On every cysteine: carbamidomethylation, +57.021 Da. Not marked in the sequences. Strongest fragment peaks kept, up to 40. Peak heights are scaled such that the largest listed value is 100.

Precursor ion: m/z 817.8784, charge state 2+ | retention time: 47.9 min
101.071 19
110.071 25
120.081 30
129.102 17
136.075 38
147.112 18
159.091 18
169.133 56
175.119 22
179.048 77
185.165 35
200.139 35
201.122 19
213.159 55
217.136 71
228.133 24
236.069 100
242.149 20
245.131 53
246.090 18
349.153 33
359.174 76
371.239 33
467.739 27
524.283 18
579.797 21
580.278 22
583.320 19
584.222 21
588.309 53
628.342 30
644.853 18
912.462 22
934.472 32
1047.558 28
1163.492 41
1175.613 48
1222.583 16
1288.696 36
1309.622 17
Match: LMNLGCATGHPSFVM [75%]
Assignments: 110.071 is Imm-H | 120.081 is Imm-F | 217.136 is a2 | 245.131 is b2 | 359.174 is b3 | 580.278 is y5 | 1163.492 is y11

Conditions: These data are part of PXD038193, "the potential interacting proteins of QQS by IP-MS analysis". Sample: Arabidopsis thaliana. The sample: material: anthers; time: flower stage 12-15; genotype: wild type; extract: anti-FLAG immunoprecipitation. Digested with trypsin. Peptides were fragmented with HCD and the spectra were recorded on LTQ.